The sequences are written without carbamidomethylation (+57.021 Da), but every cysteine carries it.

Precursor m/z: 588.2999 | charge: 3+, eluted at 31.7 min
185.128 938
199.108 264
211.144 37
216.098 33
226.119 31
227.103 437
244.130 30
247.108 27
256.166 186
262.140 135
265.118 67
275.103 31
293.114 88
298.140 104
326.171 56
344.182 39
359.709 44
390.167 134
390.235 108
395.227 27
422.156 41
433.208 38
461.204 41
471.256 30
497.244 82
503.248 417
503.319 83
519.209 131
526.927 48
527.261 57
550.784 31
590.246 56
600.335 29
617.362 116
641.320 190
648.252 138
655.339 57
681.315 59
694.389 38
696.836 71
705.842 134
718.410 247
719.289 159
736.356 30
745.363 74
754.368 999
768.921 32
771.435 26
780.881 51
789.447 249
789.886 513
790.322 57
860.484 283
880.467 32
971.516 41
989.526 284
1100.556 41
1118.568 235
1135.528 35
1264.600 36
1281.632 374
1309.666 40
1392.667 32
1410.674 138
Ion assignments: y2 262.14 | y3 390.24 | y4 503.32 | y5 617.36 | y6 718.41 | y6++ 359.71 | y7 789.45 | y7++ 395.23 | y8 860.48 | y9 989.53 | y10 1118.57 | y11 1281.63 | y11++ 641.32 | y12 1410.67 | y12++ 705.84 | y13++ 754.37 | y13+++ 503.25 | y14++ 789.89 | y14+++ 526.93 | b2 185.13 | b3 256.17 | y2-H2O 244.13 | y5-NH3 600.34 | y7-H2O 771.44 | y9-H2O 971.52 | y10-H2O 1100.56 | y10-H2O++ 550.78 | y11-NH3 1264.60 | y12-H2O 1392.67 | y12-H2O++ 696.84 | y13-H2O++ 745.36 | y14-H2O++ 780.88 | internal PE-CO 199.11 | internal TN 216.10 | internal PE 227.10 | internal EY-CO 265.12 | internal EY-H2O 275.10 | internal EY 293.11 | internal APE 298.14 | internal PEY 390.17 | internal EYE 422.16 | internal APEY 461.20 | internal NLKD 471.26 | internal PEYE 519.21 | internal PEYEE 648.25 | internal PEYEEA 719.29 | y14+++ M+1 527.26
Proposed peptide: ALAPEYEEAATNLKDK (confidence 99%)
Theoretical neutral mass: 1761.8785 Da
Precursor error: -0.4 ppm
Share of listed intensity explained: 91%
Bonds covered: 13 of 15
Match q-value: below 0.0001
Protein match: Protein disulfide-isomerase (CTHT_0067360, G0SGS2)
Residues: 55-70
Protein's organism: Chaetomium thermophilum

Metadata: Material from Thermochaetoides thermophila was analysed. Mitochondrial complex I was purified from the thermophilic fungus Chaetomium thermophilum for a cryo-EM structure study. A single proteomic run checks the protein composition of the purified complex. Peptides were produced with trypsin as the protease. Instrument: Orbitrap Fusion Lumos, HCD.